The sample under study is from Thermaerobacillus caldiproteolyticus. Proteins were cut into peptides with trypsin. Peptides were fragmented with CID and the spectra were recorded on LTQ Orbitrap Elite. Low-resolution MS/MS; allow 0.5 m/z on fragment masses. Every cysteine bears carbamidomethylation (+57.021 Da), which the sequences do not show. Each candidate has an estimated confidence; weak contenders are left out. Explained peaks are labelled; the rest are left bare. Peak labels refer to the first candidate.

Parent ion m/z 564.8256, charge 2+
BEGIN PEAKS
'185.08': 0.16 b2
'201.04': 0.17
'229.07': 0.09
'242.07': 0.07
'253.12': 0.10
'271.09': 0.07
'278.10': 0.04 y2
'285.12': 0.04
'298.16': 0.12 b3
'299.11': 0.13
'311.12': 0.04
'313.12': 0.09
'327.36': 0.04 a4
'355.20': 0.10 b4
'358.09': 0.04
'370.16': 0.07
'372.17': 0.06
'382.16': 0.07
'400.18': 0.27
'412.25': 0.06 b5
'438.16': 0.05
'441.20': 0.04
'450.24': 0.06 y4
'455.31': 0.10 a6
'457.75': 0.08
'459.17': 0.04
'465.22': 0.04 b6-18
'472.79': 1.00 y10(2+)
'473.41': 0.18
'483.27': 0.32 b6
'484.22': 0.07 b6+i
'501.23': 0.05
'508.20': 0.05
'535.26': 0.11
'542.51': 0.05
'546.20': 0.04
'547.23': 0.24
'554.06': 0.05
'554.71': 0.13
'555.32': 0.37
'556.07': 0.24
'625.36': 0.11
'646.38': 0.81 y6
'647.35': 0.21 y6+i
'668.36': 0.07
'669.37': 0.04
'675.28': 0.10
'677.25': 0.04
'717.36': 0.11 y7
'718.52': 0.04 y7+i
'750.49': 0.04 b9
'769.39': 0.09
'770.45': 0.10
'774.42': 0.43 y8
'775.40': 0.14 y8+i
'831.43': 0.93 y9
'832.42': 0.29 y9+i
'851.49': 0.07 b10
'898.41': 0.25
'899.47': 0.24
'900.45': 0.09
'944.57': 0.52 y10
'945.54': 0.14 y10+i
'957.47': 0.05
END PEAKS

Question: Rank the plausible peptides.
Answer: LALGGAPVATMK
P(correct): 99%

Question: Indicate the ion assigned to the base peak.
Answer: At m/z 472.79 the ion is y10(2+), which denotes the last 10 residues (LGGAPVATMK), charge 2+.

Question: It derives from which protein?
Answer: Starvation-inducible DNA-binding protein (HNR31_000650, A0A7V9Z4N7), residues 64 to 75.

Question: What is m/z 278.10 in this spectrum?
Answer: m/z 278.10, ion y2, the last 2 residues (MK), charge 1+.